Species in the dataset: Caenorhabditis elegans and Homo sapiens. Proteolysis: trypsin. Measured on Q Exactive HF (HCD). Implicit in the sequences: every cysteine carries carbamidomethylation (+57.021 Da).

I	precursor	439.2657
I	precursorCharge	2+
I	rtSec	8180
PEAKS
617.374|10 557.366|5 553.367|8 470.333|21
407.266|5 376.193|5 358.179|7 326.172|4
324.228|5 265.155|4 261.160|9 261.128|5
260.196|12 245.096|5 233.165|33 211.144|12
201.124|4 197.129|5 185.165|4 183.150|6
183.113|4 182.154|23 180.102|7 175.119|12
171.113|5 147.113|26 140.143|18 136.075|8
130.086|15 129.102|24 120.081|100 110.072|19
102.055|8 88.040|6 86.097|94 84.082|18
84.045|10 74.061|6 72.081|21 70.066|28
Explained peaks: y1 +K (147.113) | y2 +L (260.196) | y4 +PL (470.333) | y5 +M[Oxidation] (617.374) | b2 +FL (261.160) | y1-H2O (129.102) | y1-NH3 (130.086) | y5-CH4SO (553.367) | a2 (233.165) | parent-CH4SO(2+) (407.266) | internal-PL-CO (183.150) | internal-PL (211.144) | internal-M[Oxidation]P (245.096) | internal-LM[Oxidation] (261.128) | internal-PLL (324.228) | internal-LM[Oxidation]P (358.179) | immonium P (70.066) | immonium K-NH3 (84.082) | immonium L/I (86.097) | immonium F (120.081)
Proposed sequence: FLM[Oxidation]PLLK (confidence 0.98)
Theoretical neutral mass: 876.5143 Da
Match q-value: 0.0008
Protein: CID domain-containing protein (nrd-1, O01864)
Location: 95-101
Species: Caenorhabditis elegans
Precursor neutral mass: 876.517 Da